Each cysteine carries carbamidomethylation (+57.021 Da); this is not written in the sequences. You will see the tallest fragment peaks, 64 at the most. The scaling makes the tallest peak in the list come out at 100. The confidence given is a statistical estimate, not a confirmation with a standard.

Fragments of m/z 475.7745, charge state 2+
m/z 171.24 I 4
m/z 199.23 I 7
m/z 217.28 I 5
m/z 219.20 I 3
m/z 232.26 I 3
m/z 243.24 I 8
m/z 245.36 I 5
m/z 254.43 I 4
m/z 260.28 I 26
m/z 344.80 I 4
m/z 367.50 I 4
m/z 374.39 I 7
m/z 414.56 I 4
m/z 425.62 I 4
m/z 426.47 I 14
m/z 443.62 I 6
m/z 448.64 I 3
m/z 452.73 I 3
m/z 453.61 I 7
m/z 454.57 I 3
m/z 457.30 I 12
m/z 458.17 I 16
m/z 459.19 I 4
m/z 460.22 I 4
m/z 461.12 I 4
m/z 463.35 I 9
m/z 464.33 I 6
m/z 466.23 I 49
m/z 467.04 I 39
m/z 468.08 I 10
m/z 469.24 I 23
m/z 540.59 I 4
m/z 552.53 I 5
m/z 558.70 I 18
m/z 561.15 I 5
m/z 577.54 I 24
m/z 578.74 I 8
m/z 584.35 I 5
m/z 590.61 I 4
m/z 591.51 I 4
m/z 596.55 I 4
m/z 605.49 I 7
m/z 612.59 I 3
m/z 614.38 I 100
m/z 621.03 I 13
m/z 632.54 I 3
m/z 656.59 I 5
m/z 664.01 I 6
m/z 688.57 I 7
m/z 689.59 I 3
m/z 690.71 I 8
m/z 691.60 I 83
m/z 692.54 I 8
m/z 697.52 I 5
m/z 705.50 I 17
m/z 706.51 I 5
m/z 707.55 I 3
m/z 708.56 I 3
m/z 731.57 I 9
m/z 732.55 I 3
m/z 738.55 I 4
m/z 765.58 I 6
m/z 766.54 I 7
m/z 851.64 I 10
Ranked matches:
1) VCNPIITK[+6.0201] (95%)
Modified residues: a heavy SILAC label on K8; Monoisotopic mass: 949.5362 Da; Mass error: -1.9 ppm; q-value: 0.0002; Protein match: Heat shock cognate 71 kDa protein (HSPA8, P11142); Organism: Homo sapiens; Observed mass: 949.534 Da
Peak assignments: {"a2": 232.26, "y2": 254.43, "b2": 260.28, "y3": 367.50, "b3": 374.39, "y7^2": 426.47, "y4-NH3": 463.35, "y5": 577.54, "b5": 584.35, "y6": 691.60, "y6 iso1": 692.54, "b6": 697.52, "y7": 851.64}

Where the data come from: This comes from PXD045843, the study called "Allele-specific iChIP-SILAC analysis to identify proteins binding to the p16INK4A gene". Origin (species): Homo sapiens. Experimental condition: strain: HCT116; material: cells; treatment: anti-FLAG immunoprecipitation (iChIP of p16INK4A locus). Proteins were digested with trypsin. Mass spectrometer LTQ Orbitrap Velos, fragmentation CID. Fragment tolerance: 0.5 m/z.